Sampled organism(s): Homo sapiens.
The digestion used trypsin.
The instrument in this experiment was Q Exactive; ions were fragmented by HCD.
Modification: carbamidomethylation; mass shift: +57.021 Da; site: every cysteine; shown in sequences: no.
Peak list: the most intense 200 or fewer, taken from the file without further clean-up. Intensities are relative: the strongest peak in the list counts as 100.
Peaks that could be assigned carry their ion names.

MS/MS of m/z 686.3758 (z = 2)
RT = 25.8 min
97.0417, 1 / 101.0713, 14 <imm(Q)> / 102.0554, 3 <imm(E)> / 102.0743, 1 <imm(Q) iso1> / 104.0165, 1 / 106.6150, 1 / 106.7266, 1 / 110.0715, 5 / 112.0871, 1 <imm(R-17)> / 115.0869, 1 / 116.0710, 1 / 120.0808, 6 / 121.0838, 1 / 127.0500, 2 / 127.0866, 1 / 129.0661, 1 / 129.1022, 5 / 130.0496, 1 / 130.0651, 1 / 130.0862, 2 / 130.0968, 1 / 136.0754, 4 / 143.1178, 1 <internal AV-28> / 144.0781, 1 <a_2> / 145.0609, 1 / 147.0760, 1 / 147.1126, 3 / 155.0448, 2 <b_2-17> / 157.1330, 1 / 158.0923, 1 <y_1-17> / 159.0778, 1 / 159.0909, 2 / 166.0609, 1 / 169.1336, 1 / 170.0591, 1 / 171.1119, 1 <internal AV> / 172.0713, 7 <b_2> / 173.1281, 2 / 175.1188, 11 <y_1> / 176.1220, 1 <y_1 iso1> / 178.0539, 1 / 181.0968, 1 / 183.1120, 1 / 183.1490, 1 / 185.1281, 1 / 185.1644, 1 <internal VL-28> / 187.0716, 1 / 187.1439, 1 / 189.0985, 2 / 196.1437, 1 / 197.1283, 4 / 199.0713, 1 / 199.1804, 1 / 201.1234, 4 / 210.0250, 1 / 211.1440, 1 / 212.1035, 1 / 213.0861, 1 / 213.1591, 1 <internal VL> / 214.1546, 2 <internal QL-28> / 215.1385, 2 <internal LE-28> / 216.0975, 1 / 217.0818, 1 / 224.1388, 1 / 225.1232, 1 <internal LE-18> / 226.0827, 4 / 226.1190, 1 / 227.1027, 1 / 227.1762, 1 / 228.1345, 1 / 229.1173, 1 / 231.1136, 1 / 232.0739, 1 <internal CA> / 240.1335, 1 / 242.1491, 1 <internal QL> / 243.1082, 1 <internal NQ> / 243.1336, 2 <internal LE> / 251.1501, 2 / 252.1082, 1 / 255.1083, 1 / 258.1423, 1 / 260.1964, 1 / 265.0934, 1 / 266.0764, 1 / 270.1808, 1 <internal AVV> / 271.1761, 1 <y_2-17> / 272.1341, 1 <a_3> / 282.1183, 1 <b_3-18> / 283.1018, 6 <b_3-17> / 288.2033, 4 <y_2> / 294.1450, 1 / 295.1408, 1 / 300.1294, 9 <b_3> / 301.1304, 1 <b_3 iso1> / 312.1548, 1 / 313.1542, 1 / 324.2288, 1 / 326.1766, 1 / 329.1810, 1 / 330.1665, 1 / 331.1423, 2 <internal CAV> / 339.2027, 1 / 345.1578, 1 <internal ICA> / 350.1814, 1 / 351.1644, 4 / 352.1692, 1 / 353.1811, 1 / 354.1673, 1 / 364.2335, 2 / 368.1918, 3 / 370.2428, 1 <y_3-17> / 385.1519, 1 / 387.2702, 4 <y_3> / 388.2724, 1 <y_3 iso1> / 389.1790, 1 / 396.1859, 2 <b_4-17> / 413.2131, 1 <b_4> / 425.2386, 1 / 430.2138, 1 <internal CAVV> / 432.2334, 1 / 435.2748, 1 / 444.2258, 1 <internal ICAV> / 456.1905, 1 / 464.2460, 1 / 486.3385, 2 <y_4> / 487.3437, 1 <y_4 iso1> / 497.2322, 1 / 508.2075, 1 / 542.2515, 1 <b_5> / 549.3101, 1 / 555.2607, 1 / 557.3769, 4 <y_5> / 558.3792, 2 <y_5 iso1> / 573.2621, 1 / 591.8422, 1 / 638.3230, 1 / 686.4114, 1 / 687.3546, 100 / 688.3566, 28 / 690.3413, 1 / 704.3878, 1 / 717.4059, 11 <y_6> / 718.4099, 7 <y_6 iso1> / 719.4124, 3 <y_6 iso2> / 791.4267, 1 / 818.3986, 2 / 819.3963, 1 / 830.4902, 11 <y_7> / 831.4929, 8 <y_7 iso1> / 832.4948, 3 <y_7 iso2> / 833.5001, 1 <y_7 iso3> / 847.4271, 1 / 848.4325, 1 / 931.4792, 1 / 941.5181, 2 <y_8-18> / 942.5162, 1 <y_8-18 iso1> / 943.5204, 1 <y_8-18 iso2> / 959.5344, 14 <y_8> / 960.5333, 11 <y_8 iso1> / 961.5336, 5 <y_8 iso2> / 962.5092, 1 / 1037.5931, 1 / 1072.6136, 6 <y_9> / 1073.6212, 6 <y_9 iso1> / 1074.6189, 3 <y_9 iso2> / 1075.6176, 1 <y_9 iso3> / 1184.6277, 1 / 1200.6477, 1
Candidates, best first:
- GNQLEICAVVLR [0.99]
Mods: only the fixed ones
Chemical formula: C58H102N18O18S
Calculated monoisotopic mass: 1370.7340 Da
Precursor error: +2.2 ppm
Bonds covered: 10 of 11
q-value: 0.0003
Measured neutral mass: 1370.737 Da
Residues whose order the peaks leave open: G1-N2